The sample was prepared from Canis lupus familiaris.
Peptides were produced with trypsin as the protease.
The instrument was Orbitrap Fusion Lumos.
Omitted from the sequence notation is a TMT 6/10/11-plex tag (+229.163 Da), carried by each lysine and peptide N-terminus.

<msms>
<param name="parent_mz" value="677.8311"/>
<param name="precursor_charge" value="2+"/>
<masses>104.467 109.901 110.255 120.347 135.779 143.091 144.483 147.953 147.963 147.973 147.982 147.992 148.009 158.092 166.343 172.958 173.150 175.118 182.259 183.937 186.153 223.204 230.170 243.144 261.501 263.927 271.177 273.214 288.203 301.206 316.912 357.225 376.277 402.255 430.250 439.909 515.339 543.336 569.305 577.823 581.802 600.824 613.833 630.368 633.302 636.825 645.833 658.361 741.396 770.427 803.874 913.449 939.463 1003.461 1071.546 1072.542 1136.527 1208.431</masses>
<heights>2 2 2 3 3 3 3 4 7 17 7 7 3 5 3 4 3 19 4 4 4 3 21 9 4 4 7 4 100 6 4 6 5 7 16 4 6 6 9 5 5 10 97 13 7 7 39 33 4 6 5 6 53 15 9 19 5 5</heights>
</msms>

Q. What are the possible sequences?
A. AEIDM[Oxidation]M[Oxidation]DIR [near certain, 99%]

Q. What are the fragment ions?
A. y(1)-NH3 at 158.092; y(1) at 175.118; tag ion at 230.170; y(2)-NH3 at 271.177; a(1) at 273.214; y(2) at 288.203; b(1) at 301.206; a(2) at 402.255; b(2) at 430.250; a(3) at 515.339; b(3) at 543.336; a(4) at 630.368; y(5)-CH4SO at 633.302; prec-CH4SO(2+) at 645.833; b(4) at 658.361; b(5)-CH4SO at 741.396; b(7)-CH4SO at 1003.461

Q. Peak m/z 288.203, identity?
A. m/z 288.203 = y(2); the last 2 residues (IR), charge 1+.

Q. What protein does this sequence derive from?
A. Annexin A4 (ANXA4, P50994), residues 276 to 284.

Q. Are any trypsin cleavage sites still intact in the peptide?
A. No site was missed.